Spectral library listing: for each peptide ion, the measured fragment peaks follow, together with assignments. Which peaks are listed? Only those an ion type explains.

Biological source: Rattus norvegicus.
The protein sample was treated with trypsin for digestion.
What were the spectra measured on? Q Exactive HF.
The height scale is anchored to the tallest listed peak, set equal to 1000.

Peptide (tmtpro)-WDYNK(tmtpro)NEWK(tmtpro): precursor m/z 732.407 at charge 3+
136.0757: 67 = immonium Y
305.2146: 495 = intact tag
451.3201: 1000 = y1
463.2995: 80 = a1
491.2940: 122 = b1
606.3210: 291 = b2
637.3998: 194 = y2
766.4453: 83 = y3
769.3884: 83 = b3
880.4859: 143 = y4
883.4272: 90 = b4
1558.8131: 108 = b7
1589.9015: 95 = y7
2195.2095: 90 = precursor
Conf.: almost certain, 99%

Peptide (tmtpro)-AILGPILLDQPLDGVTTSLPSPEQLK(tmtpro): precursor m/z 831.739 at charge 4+
157.0970: 36 = int(GV)
183.1490: 143 = int(PI-CO)
185.0919: 50 = int(PS)
199.1076: 38 = int(PE-CO)
199.1804: 27 = int(IL-CO)
211.1440: 50 = int(PI)
227.1025: 71 = int(PE)
227.1754: 26 = int(IL)
229.1181: 30 = int(LD)
272.1240: 29 = int(DGV)
305.2143: 29 = intact tag
326.1708: 114 = int(PLD)
342.2023: 47 = int(LLD)
348.2564: 97 = a1
355.1610: 107 = int(PEQ)
357.1768: 31 = int(LDQ)
376.2506: 77 = b1
383.1938: 113 = int(PLDG)
411.1870: 28 = int(PSPE)
451.3197: 409 = y1
468.2450: 27 = int(PEQL)
482.2606: 68 = int(PLDGV)
489.3352: 176 = b2
564.4037: 247 = y2
583.3080: 42 = int(PLDGVT)
602.4194: 298 = b3
608.3616: 36 = y8^2
652.3301: 39 = int(PSPEQL)
659.4409: 759 = b4
675.4351: 54 = y3-NH3
692.4625: 176 = y3
756.4935: 202 = b5
821.5055: 68 = y4
841.5826: 248 = a6
869.5773: 836 = b6
901.5320: 44 = y5-NH3
918.5576: 692 = y5
982.6615: 538 = b7
1005.5895: 146 = y6
1084.6284: 90 = y7-H2O
1095.7454: 218 = b8
1102.6425: 1000 = y7
1210.7727: 175 = b9
1215.7272: 45 = y8
1302.7585: 37 = y9
1310.8356: 26 = a10
1338.8319: 319 = b10
1403.8074: 25 = y10
1435.8846: 39 = b11
1504.8556: 42 = y11
Conf.: almost certain, 99%

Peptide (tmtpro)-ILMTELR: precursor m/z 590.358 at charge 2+
112.0868: 17 = immonium R-NH3
158.0924: 61 = y1-NH3
175.1189: 274 = y1
271.1764: 67 = y2-NH3
288.2029: 388 = y2
305.2144: 45 = intact tag
362.1379: 16 = int(MTE)
418.2984: 147 = b1
475.2221: 21 = int(LMTE)
501.2647: 22 = y4-NH3
518.2933: 23 = y4
531.3826: 136 = b2
581.3526: 16 = precursor-H2O^2
632.3077: 15 = y5-NH3
649.3335: 41 = y5
662.4230: 121 = b3
745.3927: 22 = y6-NH3
745.4609: 48 = b4-H2O
762.4176: 118 = y6
763.4705: 101 = b4
864.5189: 35 = a5
874.5016: 76 = b5-H2O
892.5130: 192 = b5
1179.7084: 1000 = precursor
Conf.: almost certain, 99%